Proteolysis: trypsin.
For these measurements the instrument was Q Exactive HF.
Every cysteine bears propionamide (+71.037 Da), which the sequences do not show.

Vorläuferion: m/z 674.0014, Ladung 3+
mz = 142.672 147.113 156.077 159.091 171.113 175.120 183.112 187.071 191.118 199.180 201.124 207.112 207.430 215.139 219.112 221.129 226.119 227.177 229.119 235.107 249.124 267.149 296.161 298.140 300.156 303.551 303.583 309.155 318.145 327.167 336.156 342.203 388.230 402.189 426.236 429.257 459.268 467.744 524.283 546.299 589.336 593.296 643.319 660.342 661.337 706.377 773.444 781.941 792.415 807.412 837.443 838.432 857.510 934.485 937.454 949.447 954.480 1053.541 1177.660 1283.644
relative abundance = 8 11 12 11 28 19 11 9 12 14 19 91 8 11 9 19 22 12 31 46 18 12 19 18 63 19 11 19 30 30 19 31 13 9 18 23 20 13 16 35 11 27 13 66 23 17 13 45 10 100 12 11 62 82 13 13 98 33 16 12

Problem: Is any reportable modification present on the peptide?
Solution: No.

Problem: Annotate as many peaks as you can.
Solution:
- y1, 175.120
- y3, 388.230
- y4, 459.268
- y5, 546.299
- y6, 660.342
- y7, 807.412
- y8, 954.480
- y9, 1053.541
- b2, 235.107
- b3, 336.156
- y6-NH3, 643.319
- y8-NH3, 937.454
- b3-H2O, 318.145
- b9-H2O, 949.447
- a2, 207.112
- FA-CO internal, 191.118
- FA internal, 219.112
- FT-CO internal, 221.129
- FT internal, 249.124
- PTQ-H2O internal, 309.155
- PTQ internal, 327.167
- PTQV internal, 426.236

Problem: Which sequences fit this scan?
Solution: SFTFASPTQVFFNSANVR (99%)